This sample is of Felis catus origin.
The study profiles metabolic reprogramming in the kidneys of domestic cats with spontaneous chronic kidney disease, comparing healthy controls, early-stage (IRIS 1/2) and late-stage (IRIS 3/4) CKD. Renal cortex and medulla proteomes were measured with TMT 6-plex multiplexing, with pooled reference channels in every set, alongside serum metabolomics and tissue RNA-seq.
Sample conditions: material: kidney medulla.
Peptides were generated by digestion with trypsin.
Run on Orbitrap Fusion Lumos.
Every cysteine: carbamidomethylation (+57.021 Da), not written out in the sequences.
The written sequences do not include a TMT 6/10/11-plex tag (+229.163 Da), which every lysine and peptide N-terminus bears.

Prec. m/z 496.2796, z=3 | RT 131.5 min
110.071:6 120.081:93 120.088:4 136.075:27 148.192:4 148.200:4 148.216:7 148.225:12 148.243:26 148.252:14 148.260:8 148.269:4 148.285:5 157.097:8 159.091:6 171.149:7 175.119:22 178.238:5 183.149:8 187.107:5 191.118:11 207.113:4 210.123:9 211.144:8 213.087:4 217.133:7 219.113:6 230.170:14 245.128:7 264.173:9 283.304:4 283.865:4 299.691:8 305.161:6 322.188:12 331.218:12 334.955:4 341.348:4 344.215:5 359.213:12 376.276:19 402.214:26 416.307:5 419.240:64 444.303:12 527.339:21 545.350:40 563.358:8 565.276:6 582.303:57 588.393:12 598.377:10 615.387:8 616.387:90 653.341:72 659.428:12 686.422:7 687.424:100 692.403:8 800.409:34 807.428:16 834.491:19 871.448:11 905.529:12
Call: TITAAFAYPFR
How sure: firm
Modified residues: only the fixed ones | Monoisotopic mass: 1485.8183 Da | Mass error: -0.9 ppm | Backbone bonds with an ion: 10 of 10 | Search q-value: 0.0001 | Protein: Synaptophysin like 1 (SYPL1, A0ABI7XC66) | Order not fixed by the main ion series: none
Fragment annotation: 687.424 b5; 120.081 Imm-F; 616.387 b4; 653.341 y5; 419.240 y3; 582.303 y4; 545.350 b3; 800.409 y6; 136.075 Imm-Y; 402.214 y3-NH3; 175.119 y1; 527.339 b3-H2O; 834.491 b6; 230.170 whole tag; 659.428 a5; 444.303 b2; 322.188 y2; 905.529 b7; 331.218 b1; 588.393 a4; 191.118 AF-CO internal; 871.448 y7; 598.377 b4-H2O; 210.123 y3²⁺; 217.133 PF-CO internal; 245.128 PF internal; 305.161 y2-NH3; 565.276 y4-NH3; 219.113 AF internal; 416.307 a2